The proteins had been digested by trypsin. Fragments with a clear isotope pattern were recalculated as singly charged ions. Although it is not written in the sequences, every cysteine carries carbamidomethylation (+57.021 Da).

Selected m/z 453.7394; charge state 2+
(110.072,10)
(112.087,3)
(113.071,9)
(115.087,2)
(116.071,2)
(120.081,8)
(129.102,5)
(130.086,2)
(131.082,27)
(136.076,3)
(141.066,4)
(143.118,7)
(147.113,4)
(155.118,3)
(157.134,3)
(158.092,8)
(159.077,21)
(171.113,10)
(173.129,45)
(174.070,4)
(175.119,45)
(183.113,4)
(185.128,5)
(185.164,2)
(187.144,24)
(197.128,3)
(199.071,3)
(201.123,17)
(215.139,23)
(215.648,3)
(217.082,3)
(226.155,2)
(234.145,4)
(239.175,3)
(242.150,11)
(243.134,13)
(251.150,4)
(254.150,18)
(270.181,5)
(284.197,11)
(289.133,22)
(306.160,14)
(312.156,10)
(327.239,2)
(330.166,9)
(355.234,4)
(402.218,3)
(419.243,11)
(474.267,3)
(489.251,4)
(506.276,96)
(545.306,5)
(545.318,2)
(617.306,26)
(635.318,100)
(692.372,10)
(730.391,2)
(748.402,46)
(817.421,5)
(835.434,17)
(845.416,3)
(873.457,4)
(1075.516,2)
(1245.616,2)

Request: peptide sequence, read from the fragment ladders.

Precursor m/z 453.7394 at 2+ works out to 905.464 Da neutral mass.

y series read C-terminus first; origin at water plus a proton (19.018):
y1 175.119: +156.101 = R
y2 306.160: +131.041 = M
y3 419.243: +113.083 = L/I
y4 506.276: +87.033 = S
y5 635.318: +129.042 = E
y6 748.402: +113.084 = L/I
y7 835.434: +87.032 = S
Beyond the last y ion, up to the whole peptide (MH+): 71.04 = A

The assignment is ASLESIMR, and calculation gives its mass as 905.464 Da. The mass differences alone cannot distinguish L from I.

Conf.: 99%
Interpreted peaks: y1 = 175.119, y2 = 306.160, y3 = 419.243, y4 = 506.276, y5 = 635.318, y6 = 748.402, y7 = 835.434, b2 = 159.077, y1-NH3 = 158.092, y2-NH3 = 289.133, y3-NH3 = 402.218, y4-NH3 = 489.251, y5-H2O = 617.306, y6-H2O = 730.391, y7-H2O = 817.421, b2-H2O = 141.066, b3-H2O = 254.150, a2 = 131.082, int(SL-CO) = 173.129, int(SL-H2O) = 183.113, int(ES-H2O) = 199.071, int(SL) = 201.123, int(LE-CO) = 215.139, int(ES) = 217.082, int(LE) = 243.134, int(SLE-H2O) = 312.156, int(SLE) = 330.166, Imm-R-NH3 = 112.087